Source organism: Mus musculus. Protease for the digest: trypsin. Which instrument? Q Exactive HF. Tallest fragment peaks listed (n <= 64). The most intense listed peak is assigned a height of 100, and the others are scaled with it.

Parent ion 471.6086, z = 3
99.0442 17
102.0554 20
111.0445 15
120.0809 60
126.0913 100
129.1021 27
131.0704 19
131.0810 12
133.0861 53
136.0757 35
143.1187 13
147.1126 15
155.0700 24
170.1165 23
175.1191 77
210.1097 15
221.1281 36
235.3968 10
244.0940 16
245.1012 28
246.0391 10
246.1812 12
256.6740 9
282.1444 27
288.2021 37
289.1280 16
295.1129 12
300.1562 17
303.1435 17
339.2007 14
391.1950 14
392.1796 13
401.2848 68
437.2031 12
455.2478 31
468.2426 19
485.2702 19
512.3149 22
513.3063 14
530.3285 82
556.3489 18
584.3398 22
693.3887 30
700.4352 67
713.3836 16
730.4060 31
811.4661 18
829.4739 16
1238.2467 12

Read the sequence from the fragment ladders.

For precursor m/z 471.6086 and charge 3+: neutral mass 1411.804 Da.

y series (read from the C-terminus; start 19.018, water plus a proton):
y1 175.1191: +156.1013 = R
y2 288.2021: +113.0830 = L/I
y3 401.2848: +113.0827 = L/I
y4 530.3285: +129.0437 = E
y? 700.4352: +170.1067 = a gap consistent with A + V, or G + L/I
y? 829.4739: +129.0387 = E
Taking the last y ion from MH+ leaves 583.34 = a gap that this step does not resolve

b series, N-terminal residue first, counted from a proton (1.007):
b? 485.2702: +484.2629 = a gap that this step does not resolve
b? 584.3398: +99.0696 = V
b? 713.3836: +129.0438 = E

Together the steps give [484.2629 Da]VE[170.1067 Da]ELLR, with each open stretch written as its mass. L stands for leucine or isoleucine, which have the same mass.

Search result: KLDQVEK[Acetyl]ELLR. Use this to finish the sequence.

484.2629 = KLDQ (calculated 484.265)
170.1067 = K[Acetyl] (calculated 170.106)
Its calculated mass is 1411.803 Da, and the precursor gives 1411.804.

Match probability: 99%
Ion assignments: 175.1191 [y(1)], 288.2021 [y(2)], 401.2848 [y(3)], 530.3285 [y(4)], 700.4352 [y(5)], 829.4739 [y(6)], 485.2702 [b(4)], 584.3398 [b(5)], 713.3836 [b(6)], 512.3149 [y(4)-H2O], 513.3063 [y(4)-NH3], 811.4661 [y(6)-H2O], 339.2007 [b(3)-H2O], 468.2426 [b(4)-NH3], 102.0554 [immonium E], 126.0913 [immonium K(ac)-NH3], 143.1187 [immonium K(ac)]